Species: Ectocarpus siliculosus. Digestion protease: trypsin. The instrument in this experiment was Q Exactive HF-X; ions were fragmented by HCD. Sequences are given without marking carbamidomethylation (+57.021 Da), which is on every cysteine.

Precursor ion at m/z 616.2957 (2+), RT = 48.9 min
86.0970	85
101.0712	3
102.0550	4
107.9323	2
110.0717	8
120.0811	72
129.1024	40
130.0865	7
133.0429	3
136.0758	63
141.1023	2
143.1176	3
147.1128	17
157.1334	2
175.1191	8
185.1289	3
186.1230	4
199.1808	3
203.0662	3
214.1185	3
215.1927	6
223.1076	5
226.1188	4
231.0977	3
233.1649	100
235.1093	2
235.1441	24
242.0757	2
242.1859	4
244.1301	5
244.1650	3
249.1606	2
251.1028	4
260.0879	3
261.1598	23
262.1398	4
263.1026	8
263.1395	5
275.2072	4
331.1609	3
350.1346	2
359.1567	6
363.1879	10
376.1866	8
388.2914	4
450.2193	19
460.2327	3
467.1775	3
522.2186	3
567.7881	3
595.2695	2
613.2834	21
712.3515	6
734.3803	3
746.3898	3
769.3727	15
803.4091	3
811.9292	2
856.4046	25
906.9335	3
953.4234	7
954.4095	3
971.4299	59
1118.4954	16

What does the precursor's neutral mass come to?
That works out to 1230.577 Da: (m/z − 1.00728) × 2.

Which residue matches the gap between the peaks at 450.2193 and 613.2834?
gap=163.0641; residue=tyrosine (Y); residue mass=163.0633

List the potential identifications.
LFN(+0.98)SGVYSTDK
Conf.: very high

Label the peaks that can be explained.
233.1649 (a2), 86.0970 (immonium L/I), 120.0811 (immonium F), 136.0758 (immonium Y), 971.4299 (y9), 129.1024 (y1-H2O), 856.4046 (y8), 235.1441 (VY-CO internal), 261.1598 (b2), 613.2834 (y5), 450.2193 (y4), 147.1128 (y1), 1118.4954 (y10), 769.3727 (y7), 363.1879 (y3), 376.1866 (b3), 263.1026 (FN(+0.98) internal), 130.0865 (y1-NH3), 953.4234 (b9-NH3), 359.1567 (b3-NH3), 712.3515 (y6), 223.1076 (YS-CO internal), 244.1301 (y2-H2O), 263.1395 (VY internal), 251.1028 (YS internal), 262.1398 (y2), 467.1775 (YSTD internal), 260.0879 (N(+0.98)SG internal), 954.4095 (y9-NH3), 203.0662 (N(+0.98)S internal), 235.1093 (FN(+0.98)-CO internal), 350.1346 (FN(+0.98)S internal), 595.2695 (y5-H2O), 242.0757 (N(+0.98)SG-H2O internal)

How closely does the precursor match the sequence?
The theoretical value, m/z 616.2957, yields a relative error of 0.0 ppm.

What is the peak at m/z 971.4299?
m/z 971.4299 corresponds to y9, i.e. the last 9 residues (NSGVYSTDK), charge 1+.

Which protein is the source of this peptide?
Imm downregulated 23 (Esi_0085_0010, D7G7Q2), residues 113 to 123.